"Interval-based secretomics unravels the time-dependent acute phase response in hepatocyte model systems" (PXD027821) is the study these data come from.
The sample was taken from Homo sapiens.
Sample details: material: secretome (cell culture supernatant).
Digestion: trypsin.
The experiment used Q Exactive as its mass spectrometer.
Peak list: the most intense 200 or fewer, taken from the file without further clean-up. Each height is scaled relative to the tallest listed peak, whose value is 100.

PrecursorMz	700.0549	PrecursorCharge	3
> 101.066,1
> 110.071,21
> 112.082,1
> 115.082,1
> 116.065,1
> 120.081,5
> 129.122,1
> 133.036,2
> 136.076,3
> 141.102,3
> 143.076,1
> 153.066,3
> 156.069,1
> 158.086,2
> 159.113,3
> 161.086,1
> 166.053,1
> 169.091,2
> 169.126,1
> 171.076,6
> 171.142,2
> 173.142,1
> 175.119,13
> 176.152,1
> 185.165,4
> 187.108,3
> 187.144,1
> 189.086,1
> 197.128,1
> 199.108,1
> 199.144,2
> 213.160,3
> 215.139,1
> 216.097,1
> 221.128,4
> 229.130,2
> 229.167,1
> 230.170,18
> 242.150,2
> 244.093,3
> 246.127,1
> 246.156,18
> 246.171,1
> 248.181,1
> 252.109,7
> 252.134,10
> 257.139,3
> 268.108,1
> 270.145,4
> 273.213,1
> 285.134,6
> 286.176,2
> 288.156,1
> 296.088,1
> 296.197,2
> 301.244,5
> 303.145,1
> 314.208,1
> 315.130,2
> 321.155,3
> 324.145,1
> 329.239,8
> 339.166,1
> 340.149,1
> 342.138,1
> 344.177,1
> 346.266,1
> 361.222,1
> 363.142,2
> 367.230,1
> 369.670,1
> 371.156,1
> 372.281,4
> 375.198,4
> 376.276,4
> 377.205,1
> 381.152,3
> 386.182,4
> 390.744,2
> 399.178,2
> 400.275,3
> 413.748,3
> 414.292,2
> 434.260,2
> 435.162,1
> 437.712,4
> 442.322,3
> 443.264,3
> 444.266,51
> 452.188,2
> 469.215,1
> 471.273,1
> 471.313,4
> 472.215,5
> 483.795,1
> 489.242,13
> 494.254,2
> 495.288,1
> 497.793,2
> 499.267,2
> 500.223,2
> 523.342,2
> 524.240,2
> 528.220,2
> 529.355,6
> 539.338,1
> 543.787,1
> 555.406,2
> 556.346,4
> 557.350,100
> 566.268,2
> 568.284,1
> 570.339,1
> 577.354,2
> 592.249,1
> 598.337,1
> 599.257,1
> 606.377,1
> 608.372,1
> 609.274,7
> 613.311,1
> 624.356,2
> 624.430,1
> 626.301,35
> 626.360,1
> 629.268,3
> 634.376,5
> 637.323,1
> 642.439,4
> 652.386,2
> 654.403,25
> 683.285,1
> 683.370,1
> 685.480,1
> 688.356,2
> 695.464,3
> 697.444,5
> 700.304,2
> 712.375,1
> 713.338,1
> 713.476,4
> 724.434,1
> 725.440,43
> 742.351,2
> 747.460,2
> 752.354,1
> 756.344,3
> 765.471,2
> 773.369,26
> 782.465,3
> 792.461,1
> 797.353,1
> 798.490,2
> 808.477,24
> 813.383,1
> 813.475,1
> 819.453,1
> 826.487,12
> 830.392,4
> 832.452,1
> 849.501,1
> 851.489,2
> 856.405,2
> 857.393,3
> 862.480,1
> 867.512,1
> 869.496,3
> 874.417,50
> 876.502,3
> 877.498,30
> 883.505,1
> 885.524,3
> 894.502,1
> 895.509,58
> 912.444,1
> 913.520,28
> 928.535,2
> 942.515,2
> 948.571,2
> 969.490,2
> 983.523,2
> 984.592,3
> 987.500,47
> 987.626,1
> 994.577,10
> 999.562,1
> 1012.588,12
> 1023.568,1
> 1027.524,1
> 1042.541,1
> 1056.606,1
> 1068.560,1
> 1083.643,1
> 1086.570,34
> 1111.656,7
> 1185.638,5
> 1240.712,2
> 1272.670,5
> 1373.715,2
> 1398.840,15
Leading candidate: (tmt)-VDLPATSVVITFHNEAR, confident
Chemical formula: C91[13C]4H153N24[15N]O28 | Calculated mass: 2097.1421 Da | Bond coverage: 16 of 16 | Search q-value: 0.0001 | Source protein: Polypeptide N-acetylgalactosaminyltransferase 2 (GALNT2, Q10471) | Neutral mass: 2097.143 Da | Residues the ladder does not order: none
Peak identities:
ion	m/z
imm. H	110.07
imm. F	120.08
internal-SV-CO	159.11
internal-TS-H2O	171.08
y1	175.12
internal-VI-CO	185.17
internal-SV	187.11
internal-IT-CO	187.14
internal-TS	189.09
internal-IT-H2O	197.13
internal-VV	199.14
internal-VI	213.16
internal-IT	215.14
internal-NE-CO	216.10
y2-NH3	229.13
tag ion	230.17
internal-NE	244.09
y2	246.16
internal-HN	252.11
internal-PAT-H2O	252.13
internal-FH-CO	257.14
internal-PAT	270.15
internal-FH	285.13
internal-SVV	286.18
internal-TSV	288.16
internal-VIT-H2O	296.20
a1	301.24
internal-VIT	314.21
internal-NEA	315.13
b1	329.24
internal-HNE-H2O	363.14
y3	375.20
internal-HNE	381.15
internal-TFH	386.18
internal-FHN	399.18
y7++	437.71
b2	444.27
internal-HNEA	452.19
y4-NH3	472.22
y4	489.24
y8++	494.25
internal-ITFH	499.27
internal-TFHN	500.22
internal-FHNE	528.22
a3	529.36
b3-H2O	539.34
y9++	543.79
b3	557.35
y5-NH3	609.27
y5	626.30
b4	654.40
a5	697.44
b5	725.44
y6-NH3	756.34
y6	773.37
a6	798.49
b6-H2O	808.48
b6	826.49
y7-H2O	856.41
y7-NH3	857.39
b14++	862.48
y7	874.42
a7	885.52
b7-H2O	895.51
b7	913.52
y8-H2O	969.49
a8	984.59
y8	987.50
b8-H2O	994.58
b8	1012.59
y9-H2O	1068.56
y9	1086.57
b9	1111.66
y10	1185.64
y11	1272.67
y12	1373.72